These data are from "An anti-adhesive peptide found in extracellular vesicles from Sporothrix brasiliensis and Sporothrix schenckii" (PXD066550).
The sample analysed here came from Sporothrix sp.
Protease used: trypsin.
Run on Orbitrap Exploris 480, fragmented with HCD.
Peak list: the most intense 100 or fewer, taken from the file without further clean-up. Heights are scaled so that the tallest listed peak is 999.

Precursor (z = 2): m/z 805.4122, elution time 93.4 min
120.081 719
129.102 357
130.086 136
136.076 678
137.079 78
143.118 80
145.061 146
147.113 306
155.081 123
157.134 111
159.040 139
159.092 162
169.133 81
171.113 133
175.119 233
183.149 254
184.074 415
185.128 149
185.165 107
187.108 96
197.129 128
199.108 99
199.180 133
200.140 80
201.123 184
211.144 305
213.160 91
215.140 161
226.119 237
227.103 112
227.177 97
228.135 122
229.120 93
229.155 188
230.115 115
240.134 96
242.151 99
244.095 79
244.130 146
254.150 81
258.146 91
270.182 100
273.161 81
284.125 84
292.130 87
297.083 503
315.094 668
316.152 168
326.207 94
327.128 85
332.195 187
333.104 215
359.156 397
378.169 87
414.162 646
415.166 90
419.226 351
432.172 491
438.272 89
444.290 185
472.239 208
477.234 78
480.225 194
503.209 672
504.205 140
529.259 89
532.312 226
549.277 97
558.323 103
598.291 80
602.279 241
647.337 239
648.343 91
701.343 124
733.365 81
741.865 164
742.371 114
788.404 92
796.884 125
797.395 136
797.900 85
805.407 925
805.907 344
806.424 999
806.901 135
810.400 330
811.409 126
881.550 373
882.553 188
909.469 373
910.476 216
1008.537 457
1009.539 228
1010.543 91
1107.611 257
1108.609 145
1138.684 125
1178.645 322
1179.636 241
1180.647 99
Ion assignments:
ion	m/z
y1	147.113
y3	332.195
y4	419.226
y5	532.312
y6	647.337
y7	810.400
y8	909.469
y9	1008.537
y10	1107.611
y11	1178.645
b1	159.040
b3	333.104
b4	432.172
b5	503.209
b6	602.279
b7	701.343
y1-H2O	129.102
y1-NH3	130.086
y2-H2O	200.140
y2-NH3	201.123
b3-H2O	315.094
b4-H2O	414.162
precursor²⁺	805.407
internal VA-CO	143.118
internal VA	171.113
internal SV	187.108
internal DI	229.120
internal SVA-H2O	240.134
internal SVA	258.146
internal VAV	270.182
internal DIS	316.152
internal VYD	378.169
internal VVYD	477.234
immonium Y	136.076
immonium Y M+1	137.079
b4-H2O M+1	415.166
y6 M+1	648.343
precursor²⁺ M+1	805.907
y7 M+1	811.409
y8 M+1	910.476
y9 M+1	1009.539
y9 M+2	1010.543
y10 M+1	1108.609
Potential peptides: {"(carb)-DSSVAVVVYDISNAK": "90%"}
PTMs: carbamylation on the N-terminus
Calculated mass: 1608.7995 Da
Mass error: +6.4 ppm
Matched intensity: 52%
Cleavages seen: 12 of 14
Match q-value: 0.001